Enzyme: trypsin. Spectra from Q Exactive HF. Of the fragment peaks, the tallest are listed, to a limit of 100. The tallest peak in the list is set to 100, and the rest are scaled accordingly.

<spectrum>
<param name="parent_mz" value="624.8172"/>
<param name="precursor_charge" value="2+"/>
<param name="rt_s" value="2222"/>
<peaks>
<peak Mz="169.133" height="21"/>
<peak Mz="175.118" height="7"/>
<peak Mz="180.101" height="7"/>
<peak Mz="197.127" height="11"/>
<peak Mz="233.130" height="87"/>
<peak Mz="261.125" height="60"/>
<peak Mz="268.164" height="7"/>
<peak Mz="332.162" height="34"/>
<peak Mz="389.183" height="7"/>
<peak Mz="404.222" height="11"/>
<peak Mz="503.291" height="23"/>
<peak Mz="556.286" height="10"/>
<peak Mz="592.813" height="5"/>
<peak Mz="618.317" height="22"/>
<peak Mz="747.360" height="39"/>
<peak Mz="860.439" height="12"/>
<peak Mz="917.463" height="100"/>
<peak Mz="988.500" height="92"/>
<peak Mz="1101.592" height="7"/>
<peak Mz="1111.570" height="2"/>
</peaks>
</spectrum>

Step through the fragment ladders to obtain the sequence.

The 2+ precursor at m/z 624.8172 corresponds to a neutral mass of 1247.620 Da.

Starting from water plus a proton (19.018), the y series reads from the C-terminus:
y1 175.118: +156.100 = R
y? 404.222: +229.104 = tentatively Q + T, order unknown
y? 503.291: +99.069 = V
y? 618.317: +115.026 = D
y? 747.360: +129.043 = E
y? 860.439: +113.079 = L/I
y? 917.463: +57.024 = G
y? 988.500: +71.037 = A
y? 1101.592: +113.092 = L/I
MH+ - last y ion: 147.04 = M(+15.99)

We read the b series from the N-terminus, starting from a proton (1.007):
b2 261.125: +260.118 = tentatively L/I + M(+15.99), or P + Y, order unknown
b3 332.162: +71.037 = A
b4 389.183: +57.021 = G

That gives M(ox)LAGLEDV<gap 229.104>R; these steps do not settle the rest. L is written for L/I.

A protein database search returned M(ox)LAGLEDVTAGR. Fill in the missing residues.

TAG weighs 229.106, for the gap of 229.104.
Total: 1247.618 Da calculated, 1247.620 Da from the precursor.

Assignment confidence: confident
Matched peaks:
- y_1+, 175.118
- b_2-CH4SO+, 197.127
- a_2+, 233.130
- b_2+, 261.125
- b_3-CH4SO+, 268.164
- b_3+, 332.162
- b_4+, 389.183
- y_4+, 404.222
- y_5+, 503.291
- prec-CH4SO++, 592.813
- y_6+, 618.317
- y_7+, 747.360
- y_8+, 860.439
- y_9+, 917.463
- y_10+, 988.500
- y_11+, 1101.592